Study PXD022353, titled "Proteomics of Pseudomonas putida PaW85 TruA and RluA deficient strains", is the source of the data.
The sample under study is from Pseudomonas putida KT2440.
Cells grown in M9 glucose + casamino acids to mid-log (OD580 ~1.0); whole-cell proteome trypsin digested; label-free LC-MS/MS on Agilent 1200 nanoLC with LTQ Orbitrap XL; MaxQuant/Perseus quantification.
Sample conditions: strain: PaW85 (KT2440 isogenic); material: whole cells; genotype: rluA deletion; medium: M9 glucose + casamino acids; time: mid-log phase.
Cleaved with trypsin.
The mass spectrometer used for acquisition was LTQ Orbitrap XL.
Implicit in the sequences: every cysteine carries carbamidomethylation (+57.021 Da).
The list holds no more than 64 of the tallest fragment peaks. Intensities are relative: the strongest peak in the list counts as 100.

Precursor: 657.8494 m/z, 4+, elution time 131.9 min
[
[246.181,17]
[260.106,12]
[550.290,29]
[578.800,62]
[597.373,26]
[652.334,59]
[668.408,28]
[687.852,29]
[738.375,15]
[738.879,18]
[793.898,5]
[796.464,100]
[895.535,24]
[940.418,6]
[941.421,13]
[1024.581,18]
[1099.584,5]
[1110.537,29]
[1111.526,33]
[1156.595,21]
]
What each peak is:
246.181 → y2
550.290 → y10(2+)
578.800 → y11(2+)
597.373 → b5
652.334 → y12(2+)
668.408 → b6
687.852 → y13(2+)
738.375 → y14(2+)
738.879 → y14(2+)+i
793.898 → y15-NH3(2+)
796.464 → b7
895.535 → b8
1024.581 → b9
1099.584 → y10
1156.595 → y11
Top candidate: LREVVAQVEQTAFGPAQNEKGEVK via the M+1 peak
Confidence: fairly confident
Other possibilities: none close
Mods: none | Formula: C114H187N33O38 | Theoretical neutral mass: 2626.3715 Da | Bond coverage: 11 of 23 | Stretches of unproven order: L1-V5, P15-E22, V23-K24